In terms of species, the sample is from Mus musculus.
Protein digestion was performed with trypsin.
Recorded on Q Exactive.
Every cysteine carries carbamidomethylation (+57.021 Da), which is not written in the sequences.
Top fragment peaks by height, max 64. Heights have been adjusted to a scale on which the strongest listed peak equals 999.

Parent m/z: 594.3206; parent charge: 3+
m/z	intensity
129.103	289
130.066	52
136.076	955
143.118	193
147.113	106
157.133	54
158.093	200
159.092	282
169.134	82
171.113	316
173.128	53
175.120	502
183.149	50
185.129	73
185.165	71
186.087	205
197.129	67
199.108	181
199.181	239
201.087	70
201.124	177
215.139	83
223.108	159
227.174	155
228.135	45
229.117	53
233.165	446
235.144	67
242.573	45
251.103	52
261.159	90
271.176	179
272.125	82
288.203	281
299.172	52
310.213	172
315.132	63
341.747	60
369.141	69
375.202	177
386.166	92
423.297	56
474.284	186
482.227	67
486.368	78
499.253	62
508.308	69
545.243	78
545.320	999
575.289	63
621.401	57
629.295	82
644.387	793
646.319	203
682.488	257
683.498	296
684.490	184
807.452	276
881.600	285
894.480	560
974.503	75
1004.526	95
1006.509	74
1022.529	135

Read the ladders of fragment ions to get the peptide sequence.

The precursor appears at m/z 594.3206 with charge 3+; its neutral mass is 1779.940 Da.

From the C-terminus, the y series, with water plus one proton (19.018) as its origin:
y1 175.120: +156.102 = R
y2 288.203: +113.083 = L/I
y3 474.284: +186.081 = W
y4 545.320: +71.036 = A
y5 644.387: +99.067 = V
y6 807.452: +163.065 = Y
y7 894.480: +87.028 = S
y8 1022.529: +128.049 = Q
Delta mass, final y ion to intact peptide (MH+): 758.42 = an unread stretch

Series: b; read from: N-terminus; start: a proton (1.007):
b2 261.159: +260.152 = a gap that could be F + L/I
b3 375.202: +114.043 = N
b5 575.289: +200.087 = a gap that could be A + E
b6 646.319: +71.030 = A
b? 974.503: +328.184 = an unread stretch

The complement of y 1022.529 lies 113.11 from b 646.319: L/I

Sequence with mass gaps: {260.152}N{200.087}ALQSYVAWLR. Any L could be I.

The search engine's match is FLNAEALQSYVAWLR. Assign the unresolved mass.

The gap of 260.152 is FL, calculated 260.152.
The gap of 200.087 is AE, calculated 200.080.
The whole peptide comes to 1779.931 Da, against 1779.940 measured.

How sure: confident
Peak identities:
- imm. Y, 136.076
- internal VA-CO, 143.118
- internal AL-CO, 157.133
- y1-NH3, 158.093
- imm. W, 159.092
- internal VA, 171.113
- y1, 175.120
- internal AL, 185.129
- internal NA, 186.087
- internal AE, 201.087
- internal SY-CO, 223.108
- internal LN, 228.135
- a2, 233.165
- internal SY, 251.103
- b2, 261.159
- y2-NH3, 271.176
- internal AEA, 272.125
- y2, 288.203
- internal LNA, 299.172
- internal NAE, 315.132
- b3, 375.202
- internal NAEA, 386.166
- y3, 474.284
- y4, 545.320
- b5, 575.289
- b6-NH3, 629.295
- y5, 644.387
- b6, 646.319
- y6, 807.452
- y7, 894.480
- b9, 974.503
- y8-H2O, 1004.526
- y8, 1022.529